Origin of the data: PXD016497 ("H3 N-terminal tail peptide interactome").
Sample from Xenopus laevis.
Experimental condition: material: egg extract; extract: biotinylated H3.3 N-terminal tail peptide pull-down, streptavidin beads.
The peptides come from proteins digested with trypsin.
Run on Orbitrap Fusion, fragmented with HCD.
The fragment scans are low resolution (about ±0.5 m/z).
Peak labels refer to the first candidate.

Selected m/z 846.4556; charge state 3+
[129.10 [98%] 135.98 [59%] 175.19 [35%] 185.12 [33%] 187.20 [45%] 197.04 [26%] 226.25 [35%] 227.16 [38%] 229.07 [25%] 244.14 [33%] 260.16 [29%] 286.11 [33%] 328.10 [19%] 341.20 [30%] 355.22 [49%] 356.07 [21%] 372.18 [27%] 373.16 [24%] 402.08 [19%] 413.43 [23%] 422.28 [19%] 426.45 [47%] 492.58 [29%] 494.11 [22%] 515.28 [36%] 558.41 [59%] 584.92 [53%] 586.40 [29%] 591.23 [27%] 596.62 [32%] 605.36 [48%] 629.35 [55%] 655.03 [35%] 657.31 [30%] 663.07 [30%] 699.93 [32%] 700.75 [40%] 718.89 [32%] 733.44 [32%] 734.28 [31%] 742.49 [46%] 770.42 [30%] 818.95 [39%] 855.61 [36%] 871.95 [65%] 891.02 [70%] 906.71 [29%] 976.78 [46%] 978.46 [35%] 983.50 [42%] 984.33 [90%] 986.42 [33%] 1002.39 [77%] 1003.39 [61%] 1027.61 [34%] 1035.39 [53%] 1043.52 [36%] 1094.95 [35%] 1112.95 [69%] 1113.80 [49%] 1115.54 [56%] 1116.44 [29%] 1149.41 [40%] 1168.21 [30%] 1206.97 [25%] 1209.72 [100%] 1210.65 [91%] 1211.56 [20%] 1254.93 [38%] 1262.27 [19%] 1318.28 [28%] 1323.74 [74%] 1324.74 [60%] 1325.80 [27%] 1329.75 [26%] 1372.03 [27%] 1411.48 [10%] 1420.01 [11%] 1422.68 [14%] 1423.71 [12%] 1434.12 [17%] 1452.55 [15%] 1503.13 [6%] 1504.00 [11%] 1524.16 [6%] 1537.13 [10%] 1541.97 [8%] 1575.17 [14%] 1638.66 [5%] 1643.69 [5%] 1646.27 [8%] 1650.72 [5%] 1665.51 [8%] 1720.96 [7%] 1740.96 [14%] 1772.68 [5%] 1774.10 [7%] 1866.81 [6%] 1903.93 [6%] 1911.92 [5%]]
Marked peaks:
| m/z | ion |
|---|---|
| 135.98 | Imm-Y |
| 175.19 | y1 |
| 372.18 | b3 |
| 515.28 | y4 |
| 558.41 | b10(2+) |
| 605.36 | y10(2+) |
| 629.35 | y5 |
| 742.49 | y6 |
| 770.42 | b7-17 |
| 855.61 | y7 |
| 983.50 | y8 |
| 1002.39 | b9 |
| 1003.39 | b9 iso1 |
| 1115.54 | b10 |
| 1116.44 | b10 iso1 |
| 1209.72 | y10 |
| 1210.65 | y10 iso1 |
| 1323.74 | y11 |
| 1324.74 | y11 iso1 |
| 1422.68 | y12 |
| 1423.71 | y12 iso1 |
First choice: AHYNVTTTNIVNPEQLLNQIVR
Match probability: 99%
Precursor error: +2.0 ppm | Residues the ladder does not order: A1-Y3, N4-N9, P13-E14, Q19-V21